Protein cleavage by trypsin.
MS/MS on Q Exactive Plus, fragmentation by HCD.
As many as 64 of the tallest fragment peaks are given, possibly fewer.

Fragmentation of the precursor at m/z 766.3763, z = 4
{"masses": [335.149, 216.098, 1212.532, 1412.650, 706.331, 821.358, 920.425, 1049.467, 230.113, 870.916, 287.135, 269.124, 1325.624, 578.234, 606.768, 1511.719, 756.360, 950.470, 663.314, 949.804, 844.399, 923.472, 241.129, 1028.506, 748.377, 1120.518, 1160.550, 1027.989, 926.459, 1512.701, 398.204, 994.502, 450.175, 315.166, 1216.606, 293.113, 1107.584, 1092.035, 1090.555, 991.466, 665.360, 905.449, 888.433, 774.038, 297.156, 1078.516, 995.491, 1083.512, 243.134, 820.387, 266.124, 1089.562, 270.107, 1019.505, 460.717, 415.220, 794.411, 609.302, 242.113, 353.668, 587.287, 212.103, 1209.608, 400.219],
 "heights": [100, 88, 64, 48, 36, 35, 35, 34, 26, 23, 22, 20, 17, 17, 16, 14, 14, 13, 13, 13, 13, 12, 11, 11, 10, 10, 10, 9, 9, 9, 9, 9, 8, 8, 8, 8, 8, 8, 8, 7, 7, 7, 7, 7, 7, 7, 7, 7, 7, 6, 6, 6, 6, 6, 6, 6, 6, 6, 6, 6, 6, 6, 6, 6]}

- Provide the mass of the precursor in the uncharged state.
  Multiplying (m/z − 1.00728) by 4 gives a neutral mass of 3061.476 Da.

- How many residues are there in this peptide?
  Length: 26 residues.

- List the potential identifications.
  NTALETLHQNSITQVSIYEVDKQDC(+57.02)R
Assignment confidence: 0.99

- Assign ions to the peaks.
  335.149 -> y2; 450.175 -> y3; 578.234 -> y4; 706.331 -> y5; 353.668 -> y5++; 821.358 -> y6; 920.425 -> y7; 460.717 -> y7++; 1049.467 -> y8; 1212.532 -> y9; 606.768 -> y9++; 1325.624 -> y10; 663.314 -> y10++; 1412.650 -> y11; 1511.719 -> y12; 756.360 -> y12++; 820.387 -> y13++; 870.916 -> y14++; 1027.989 -> y17++; 1092.035 -> y18++; 1160.550 -> y19++; 774.038 -> y19+++; 888.433 -> y22+++; 949.804 -> y24+++; 216.098 -> b2; 287.135 -> b3; 400.219 -> b4; 1083.512 -> y18-NH3++; 269.124 -> b3-H2O; 270.107 -> b3-NH3; 212.103 -> int(TQ-H2O); 230.113 -> int(TQ); 243.134 -> int(LE); 266.124 -> int(HQ); 293.113 -> int(YE); 297.156 -> int(NSI-H2O); 315.166 -> int(NSI); 415.220 -> int(TALE)

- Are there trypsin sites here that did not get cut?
  1, after K22.

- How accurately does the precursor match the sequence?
  Against the calculated m/z of 766.3766, the error is -0.5 ppm.

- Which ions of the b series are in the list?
  b2, b3 and b4.